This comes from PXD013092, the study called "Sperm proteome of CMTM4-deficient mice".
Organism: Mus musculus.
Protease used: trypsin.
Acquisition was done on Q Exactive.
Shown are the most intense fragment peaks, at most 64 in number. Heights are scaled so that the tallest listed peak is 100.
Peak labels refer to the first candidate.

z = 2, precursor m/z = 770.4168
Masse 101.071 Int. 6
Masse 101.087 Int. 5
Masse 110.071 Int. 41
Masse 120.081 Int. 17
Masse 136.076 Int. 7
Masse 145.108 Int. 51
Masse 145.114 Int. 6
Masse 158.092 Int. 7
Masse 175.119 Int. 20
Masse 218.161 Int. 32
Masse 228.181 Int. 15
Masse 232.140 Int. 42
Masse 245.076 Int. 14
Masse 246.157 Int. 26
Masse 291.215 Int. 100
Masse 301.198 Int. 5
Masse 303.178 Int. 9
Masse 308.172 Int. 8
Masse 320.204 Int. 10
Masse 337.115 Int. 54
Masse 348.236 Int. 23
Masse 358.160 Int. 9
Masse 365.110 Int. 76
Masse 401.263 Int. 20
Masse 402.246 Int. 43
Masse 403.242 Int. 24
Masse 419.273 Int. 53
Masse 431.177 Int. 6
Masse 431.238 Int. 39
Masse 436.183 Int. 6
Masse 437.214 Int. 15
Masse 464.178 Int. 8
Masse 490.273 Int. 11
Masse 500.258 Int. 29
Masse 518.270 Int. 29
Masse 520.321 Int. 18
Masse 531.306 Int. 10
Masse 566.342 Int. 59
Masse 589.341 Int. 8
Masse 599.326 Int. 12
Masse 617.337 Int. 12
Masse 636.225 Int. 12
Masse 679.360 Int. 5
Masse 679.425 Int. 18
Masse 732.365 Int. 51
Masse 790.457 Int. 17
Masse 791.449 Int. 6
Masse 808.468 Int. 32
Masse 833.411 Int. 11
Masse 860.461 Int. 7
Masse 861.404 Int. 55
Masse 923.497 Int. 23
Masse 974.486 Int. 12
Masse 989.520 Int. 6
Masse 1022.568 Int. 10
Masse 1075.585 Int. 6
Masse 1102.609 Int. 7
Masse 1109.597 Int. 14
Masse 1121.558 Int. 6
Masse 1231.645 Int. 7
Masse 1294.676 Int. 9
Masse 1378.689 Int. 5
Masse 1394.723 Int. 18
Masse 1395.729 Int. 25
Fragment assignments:
* 291.215 = y(1)
* 419.273 = y(2)
* 566.342 = y(3)
* 679.425 = y(4)
* 808.468 = y(5)
* 923.497 = y(6)
* 1022.568 = y(7)
* 1109.597 = y(8)
* 1294.676 = y(10)
* 246.157 = b(1)
* 303.178 = b(2)
* 431.238 = b(3)
* 518.270 = b(4)
* 617.337 = b(5)
* 732.365 = b(6)
* 861.404 = b(7)
* 974.486 = b(8)
* 1121.558 = b(9)
* 401.263 = y(2)-18
* 402.246 = y(2)-17
* 790.457 = y(5)-18
* 791.449 = y(5)-17
* 500.258 = b(4)-18
* 599.326 = b(5)-18
* 218.161 = a(1)
* 403.242 = a(3)
* 490.273 = a(4)
* 589.341 = a(5)
* 833.411 = a(7)
* 245.076 = int. DE
* 358.160 = int. DEL
* 431.177 = int. SVDE
* 101.071 = Imm-Q
* 120.081 = Imm-F
* 145.108 = whole tag
Top hit: [iTRAQ4plex]-TGQSVDELFQK[iTRAQ4plex]
Estimated probability: 99%
Modifications: an iTRAQ 4-plex tag on the N-terminus and an iTRAQ 4-plex tag on K11; Molecular formula: C62[13C]6H110N16[15N]2O22; Monoisotopic mass: 1538.8184 Da; Error: +0.4 ppm; Measured neutral mass: 1538.819 Da; Order taken from the database: none